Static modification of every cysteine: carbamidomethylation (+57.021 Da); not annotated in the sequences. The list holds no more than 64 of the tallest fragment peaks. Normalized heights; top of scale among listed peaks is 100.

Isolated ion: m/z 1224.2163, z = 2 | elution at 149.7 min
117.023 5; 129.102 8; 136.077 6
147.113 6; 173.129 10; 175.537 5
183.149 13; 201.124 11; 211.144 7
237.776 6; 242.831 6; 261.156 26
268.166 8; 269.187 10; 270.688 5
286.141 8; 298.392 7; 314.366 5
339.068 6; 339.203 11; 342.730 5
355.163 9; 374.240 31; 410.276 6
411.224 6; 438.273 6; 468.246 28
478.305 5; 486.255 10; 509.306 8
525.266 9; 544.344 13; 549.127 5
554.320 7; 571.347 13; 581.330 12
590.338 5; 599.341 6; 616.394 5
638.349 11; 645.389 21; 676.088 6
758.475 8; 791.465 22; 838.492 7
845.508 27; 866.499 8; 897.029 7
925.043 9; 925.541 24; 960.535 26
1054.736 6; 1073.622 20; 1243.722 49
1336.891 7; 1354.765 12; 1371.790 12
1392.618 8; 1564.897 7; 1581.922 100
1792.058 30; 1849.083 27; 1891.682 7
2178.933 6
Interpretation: SLLDGLGPLPIQGLLDSLTGILNK [99%]
PTMs: none; Chemical formula: C111H191N27O34; Mass error: +5.5 ppm; Intensity explained: 76%; Cleavages seen: 16 of 23; Protein: BPI fold-containing family A member 1 (BPIFA1, Q9NP55); Measured neutral mass: 2446.418 Da
Peaks accounted for:
117.023 5 none; 129.102 8 y(1)-H2O; 136.077 6 none
147.113 6 y(1); 173.129 10 a(2); 175.537 5 none
183.149 13 int(PL-CO); 201.124 11 b(2); 211.144 7 int(PL)
237.776 6 none; 242.831 6 none; 261.156 26 y(2)
268.166 8 int(LGP); 269.187 10 none; 270.688 5 none
286.141 8 int(LDG); 298.392 7 none; 314.366 5 none
339.068 6 none; 339.203 11 int(PIQ); 342.730 5 none
355.163 9 none; 374.240 31 y(3); 410.276 6 none
411.224 6 b(4)-H2O; 438.273 6 none; 468.246 28 b(5)-H2O
478.305 5 none; 486.255 10 b(5); 509.306 8 int(PIQGL)
525.266 9 none; 544.344 13 y(5); 549.127 5 none
554.320 7 none; 571.347 13 a(6); 581.330 12 b(6)-H2O
590.338 5 none; 599.341 6 b(6); 616.394 5 none
638.349 11 b(7)-H2O; 645.389 21 y(6); 676.088 6 none
758.475 8 y(7); 791.465 22 y(15)^2+; 838.492 7 none
845.508 27 y(8); 866.499 8 b(9); 897.029 7 none
925.043 9 y(18)^2+; 925.541 24 none; 960.535 26 y(9)
1054.736 6 none; 1073.622 20 y(10); 1243.722 49 y(12)
1336.891 7 none; 1354.765 12 y(13)-NH3; 1371.790 12 y(13)
1392.618 8 none; 1564.897 7 y(15)-NH3; 1581.922 100 y(15)
1792.058 30 y(17); 1849.083 27 y(18); 1891.682 7 none
2178.933 6 none

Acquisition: Sample from Homo sapiens. Recorded for this sample: material: stimulated saliva; extract: LysC and trypsin digest; method: nano-LC C18 reversed phase, Q Exactive HF, top12 DDA HCD. Precursor fragmentation: HCD.